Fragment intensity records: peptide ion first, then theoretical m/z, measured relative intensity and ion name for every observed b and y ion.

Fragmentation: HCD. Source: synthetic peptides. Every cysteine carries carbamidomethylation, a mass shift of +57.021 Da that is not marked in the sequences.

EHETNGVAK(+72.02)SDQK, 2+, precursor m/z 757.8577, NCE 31
147.11 34 y1
267.11 100 b2
275.17 29 y2
390.20 22 y3
396.15 39 b3
477.23 49 y4
748.38 19 y6
838.37 17 b8
904.47 20 y8
1018.52 25 y9
1038.49 6 b9
1119.56 51 y10
1240.54 4 b11

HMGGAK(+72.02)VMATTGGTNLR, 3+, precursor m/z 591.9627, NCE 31
175.12 67 y1
269.11 26 b2
288.20 10 y2
326.13 5 b3
327.66 22 b6++
359.70 3 y7++
377.19 23 b7++
383.15 1 b4
402.25 2 y3
410.22 4 y8++
442.71 12 b8++
445.74 2 y9++
478.23 4 b9++
503.29 5 y4
511.26 13 y10++
560.32 42 y5
579.28 5 b11++
617.34 100 y6
654.30 72 b6
696.37 1 y13++
718.38 61 y7
743.84 1 b15++
753.37 65 b7
800.38 5 b16++
819.43 36 y8
884.41 20 b8
890.47 30 y9
955.45 7 b9
1021.51 20 y10
1120.58 1 y11

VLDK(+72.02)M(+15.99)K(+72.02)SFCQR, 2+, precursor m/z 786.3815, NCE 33
175.12 100 y1
213.16 94 b2
303.18 70 y2
328.19 28 b3
528.30 33 b4
675.34 20 b5
962.49 9 b7

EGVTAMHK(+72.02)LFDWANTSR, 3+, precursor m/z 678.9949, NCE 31
175.12 13 y1
187.07 36 b2
262.15 11 y2
286.14 10 b3
363.20 15 y3
367.68 6 y6++
387.19 4 b4
425.20 3 y7++
458.22 4 b5
477.24 52 y4
498.73 1 y8++
520.27 3 b9++
548.28 100 y5
589.27 1 b6
651.31 1 b11++
723.86 16 y11++
726.32 3 b7
734.36 63 y6
744.35 1 b12++
779.87 1 b13++
789.38 3 y12++
824.90 5 y13++
849.38 51 y7
875.42 25 y14++
924.96 3 y15++
926.44 4 b8
930.93 1 b16++
953.47 5 y16++
996.45 33 y8
1039.52 7 b9
1109.54 23 y9
1186.59 3 b10
1301.62 5 b11
1309.65 14 y10
1446.71 1 y11

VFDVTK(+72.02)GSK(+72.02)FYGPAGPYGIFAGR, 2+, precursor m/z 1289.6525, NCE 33
175.12 17 y1
232.14 26 y2
247.14 14 b2
303.18 28 y3
362.17 59 b3
450.25 42 y4
461.24 8 b4
562.29 9 b5
563.33 9 y5
620.35 26 y6
663.34 9 y13++
762.40 8 b6
819.42 4 b7
880.47 25 y8
906.46 3 b8
937.49 43 y9
1008.53 8 y10
1105.58 55 y11
1106.57 65 b9
1162.60 100 y12
1325.66 63 y13
1472.73 42 y14
1473.73 80 b12
1672.85 11 y15
1759.88 8 y16
1816.90 25 y17

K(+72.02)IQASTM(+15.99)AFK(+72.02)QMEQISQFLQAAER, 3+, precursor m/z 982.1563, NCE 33
175.12 16 y1
188.10 1 y3++
304.16 11 y2
314.21 13 b2
375.20 15 y3
424.71 1 b7++
442.27 16 b3
446.24 26 y4
460.23 5 b8++
513.30 10 b4
533.77 1 b9++
574.29 24 y5
600.34 4 b5
633.82 6 b10++
687.38 24 y6
697.85 2 b11++
701.38 2 b6
763.37 3 b12++
827.89 1 b13++
834.45 30 y7
848.42 5 b7
919.46 11 b8
948.47 1 b15++
962.51 20 y8
1049.54 100 y9
1066.52 16 b9
1162.62 33 y10
1266.64 5 b10
1290.68 23 y11
1385.67 1 b23++
1394.70 4 b11
1419.72 20 y12
1525.74 1 b12
1550.76 13 y13
1654.78 1 b13
1678.82 7 y14
1878.94 2 y15

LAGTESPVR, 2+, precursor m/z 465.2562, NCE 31
175.12 17 y1
185.13 48 b2
242.15 7 b3
274.19 1 y2
294.16 2 y5++
343.20 6 b4
344.68 2 y6++
371.24 6 y3
373.20 1 y7++
458.27 19 y4
559.27 1 b6
587.31 20 y5
656.33 1 b7
688.36 11 y6
745.38 100 y7
755.39 1 b8
816.42 36 y8

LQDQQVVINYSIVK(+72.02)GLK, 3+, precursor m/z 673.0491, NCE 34
147.11 33 y1
242.15 26 b2
260.20 12 y2
317.22 57 y3
357.18 12 b3
485.24 17 b4
517.33 61 y4
613.29 62 b5
616.40 69 y5
712.36 65 b6
729.49 49 y6
811.43 41 b7
816.52 100 y7
924.51 7 b8
979.58 54 y8
1038.56 6 b9
1093.63 73 y9
1206.71 29 y10
1305.78 5 y11

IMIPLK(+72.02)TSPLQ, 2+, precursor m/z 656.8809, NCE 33
147.08 100 y1
245.13 97 b2
260.16 17 y2
357.21 72 y3
358.22 17 b3
384.74 4 b6++
444.25 25 y4
455.27 6 b4
545.29 6 y5
568.35 4 b5
600.34 7 y10++
745.41 4 y6
768.47 9 b6
869.52 2 b7
955.55 19 y8
956.55 14 b8
1068.63 2 y9

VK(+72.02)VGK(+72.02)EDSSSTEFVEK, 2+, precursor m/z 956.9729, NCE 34
147.11 13 y1
276.16 11 y2
300.19 100 b2
399.26 11 b3
522.29 19 y4
752.38 14 y6
839.41 11 y7
926.45 15 y8
1013.48 15 y9
1128.51 13 y10
1257.55 23 y11
1457.66 12 y12
1514.69 43 y13
1613.75 23 y14

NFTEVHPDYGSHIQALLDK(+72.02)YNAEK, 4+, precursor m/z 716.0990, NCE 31
147.11 59 y1
262.12 51 b2
276.16 16 y2
347.19 22 y3
412.71 2 y6++
461.24 56 y4
470.22 5 y7++
526.77 2 y8++
542.58 8 b14+++
566.26 8 b15+++
618.83 2 y10++
624.30 67 y5
712.02 4 y18+++
728.34 1 b6
739.40 3 y12++
757.71 14 y19+++
807.93 8 y13++
813.37 22 b14++
824.41 28 y6
851.44 9 y14++
862.75 17 b22+++
867.43 68 y22+++
905.76 6 b23+++
939.44 42 y7
961.49 10 y16++
961.97 4 b17++
1019.49 9 b18++
1052.53 47 y8
1067.53 100 y18++
1136.06 20 y19++
1160.50 5 b10
1165.61 17 y9
1185.59 1 y20++
1236.65 29 y10
1293.62 5 b22++
1364.71 7 y11